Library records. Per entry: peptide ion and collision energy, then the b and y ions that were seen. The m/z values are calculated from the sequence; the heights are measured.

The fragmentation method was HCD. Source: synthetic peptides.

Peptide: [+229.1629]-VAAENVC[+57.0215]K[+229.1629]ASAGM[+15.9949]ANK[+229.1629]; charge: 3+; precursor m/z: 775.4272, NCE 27
mz 998.5214; i 25; id y15++
mz 973.4974; i 25; id b7+
mz 923.4818; i 12; id y7+
mz 813.4668; i 25; id b6+
mz 808.9452; i 25; id b12++
mz 780.4344; i 38; id b11++
mz 765.4127; i 12; id y5+
mz 744.9159; i 50; id b10++
mz 714.3984; i 38; id b5+
mz 701.3998; i 100; id b9++
mz 665.8813; i 62; id b8++
mz 600.3555; i 38; id b4+
mz 561.3558; i 38; id y3+
mz 490.3187; i 25; id y2+
mz 471.3128; i 25; id b3+
mz 400.2757; i 50; id b2+
mz 376.2757; i 38; id y1+
mz 329.2386; i 88; id b1+

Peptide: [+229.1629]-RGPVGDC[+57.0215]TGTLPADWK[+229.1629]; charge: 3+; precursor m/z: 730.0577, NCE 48
mz 1129.5621; i 2; id b9+
mz 845.4719; i 8; id y5+
mz 811.4623; i 17; id b6+
mz 748.4191; i 10; id y4+
mz 696.4354; i 3; id b5+
mz 677.3820; i 12; id y3+
mz 639.4139; i 2; id b4+
mz 615.8085; i 1; id b10++
mz 565.2847; i 9; id b9++
mz 562.3550; i 50; id y2+
mz 540.3455; i 1; id b3+
mz 536.7740; i 6; id b8++
mz 486.2502; i 10; id b7++
mz 443.2928; i 3; id b2+
mz 423.2396; i 1; id y5++
mz 406.2348; i 100; id b6++
mz 386.2713; i 19; id b1+
mz 376.2757; i 51; id y1+
mz 348.7213; i 5; id b5++
mz 320.2106; i 3; id b4++
mz 270.6764; i 2; id b3++
mz 222.1500; i 3; id b2++
mz 193.6393; i 2; id b1++

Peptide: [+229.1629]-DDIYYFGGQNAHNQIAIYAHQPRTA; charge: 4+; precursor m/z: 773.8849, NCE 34
mz 1482.7811; i 5; id y13+
mz 1473.6848; i 3; id b11+
mz 1402.6477; i 3; id b10+
mz 1368.7383; i 4; id y12+
mz 1288.6047; i 2; id b9+
mz 1240.6797; i 6; id y11+
mz 1160.5461; i 3; id b8+
mz 1157.0605; i 2; id b18++
mz 1127.5956; i 19; id y10+
mz 1103.5247; i 5; id b7+
mz 1097.5487; i 4; id y20++
mz 1075.5288; i 7; id b17++
mz 1056.5585; i 15; id y9+
mz 1046.5032; i 11; id b6+
mz 1024.0144; i 8; id y19++
mz 1018.9868; i 19; id b16++
mz 995.5037; i 2; id y18++
mz 983.4683; i 15; id b15++
mz 943.4744; i 41; id y8+
mz 926.9262; i 30; id b14++
mz 902.9637; i 2; id y16++
mz 899.4348; i 57; id b5+
mz 862.8970; i 15; id b13++
mz 810.4237; i 10; id y14++
mz 805.8755; i 7; id b12++
mz 780.4111; i 36; id y7+
mz 736.3715; i 100; id b4+
mz 732.0349; i 2; id y20+++
mz 709.3740; i 49; id y6+
mz 573.3082; i 80; id b3+
mz 572.3151; i 41; id y5+
mz 564.3015; i 7; id y10++
mz 540.6182; i 2; id y14+++
mz 528.7829; i 2; id y9++
mz 472.2408; i 8; id y8++
mz 460.2241; i 56; id b2+
mz 444.2565; i 61; id y4+
mz 390.7092; i 7; id y7++
mz 355.1906; i 20; id y6++
mz 347.2037; i 4; id y3+
mz 345.1971; i 10; id b1+
mz 237.1295; i 2; id y6+++

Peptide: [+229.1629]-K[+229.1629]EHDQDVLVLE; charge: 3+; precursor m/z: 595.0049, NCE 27
mz 818.4772; i 6; id b10++
mz 761.9351; i 79; id b9++
mz 712.4009; i 100; id b8++
mz 655.8589; i 46; id b7++
mz 606.3246; i 18; id b6++
mz 548.8112; i 1; id b5++
mz 484.7819; i 4; id b4++
mz 261.1445; i 29; id y2+
mz 148.0604; i 13; id y1+

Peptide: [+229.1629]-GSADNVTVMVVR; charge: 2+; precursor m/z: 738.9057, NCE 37
mz 1302.6925; i 27; id b11+
mz 1203.6241; i 14; id b10+
mz 1190.6198; i 14; id y11+
mz 1104.5557; i 40; id b9+
mz 1103.5878; i 14; id y10+
mz 1032.5507; i 13; id y9+
mz 973.5152; i 40; id b8+
mz 917.5237; i 84; id y8+
mz 874.4468; i 50; id b7+
mz 803.4808; i 13; id y7+
mz 773.3991; i 34; id b6+
mz 704.4124; i 19; id y6+
mz 674.3307; i 61; id b5+
mz 603.3647; i 11; id y5+
mz 560.2878; i 67; id b4+
mz 504.2963; i 11; id y4+
mz 445.2608; i 13; id b3+
mz 374.2237; i 16; id b2+
mz 373.2558; i 7; id y3+
mz 287.1917; i 19; id b1+
mz 274.1874; i 11; id y2+
mz 175.1190; i 100; id y1+

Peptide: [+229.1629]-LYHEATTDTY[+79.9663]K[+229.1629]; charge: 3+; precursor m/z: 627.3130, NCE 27
mz 1160.5785; i 4; id b8+
mz 1108.5125; i 9; id y7+
mz 1037.4753; i 27; id y6+
mz 944.5039; i 7; id b6+
mz 936.4277; i 38; id y5+
mz 843.4562; i 17; id b5+
mz 835.3800; i 64; id y4+
mz 772.4191; i 15; id b4+
mz 752.8315; i 8; id b10++
mz 720.3531; i 56; id y3+
mz 643.3765; i 23; id b3+
mz 631.3167; i 24; id b9++
mz 619.3054; i 50; id y2+
mz 580.7929; i 100; id b8++
mz 554.7599; i 7; id y7++
mz 523.2794; i 27; id b7++
mz 519.2413; i 22; id y6++
mz 506.3176; i 3; id b2+
mz 472.7556; i 64; id b6++
mz 468.7175; i 26; id y5++
mz 422.2318; i 95; id b5++
mz 418.1936; i 17; id y4++
mz 386.7132; i 77; id b4++
mz 376.2757; i 35; id y1+
mz 360.6802; i 22; id y3++
mz 322.1919; i 22; id b3++

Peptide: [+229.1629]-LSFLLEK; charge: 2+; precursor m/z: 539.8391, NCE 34
mz 932.5654; i 29; id b6+
mz 803.5228; i 56; id b5+
mz 690.4388; i 100; id b4+
mz 577.3547; i 56; id b3+
mz 430.2863; i 10; id b2+
mz 389.2395; i 11; id y3+
mz 343.2543; i 4; id b1+
mz 276.1554; i 19; id y2+
mz 147.1128; i 35; id y1+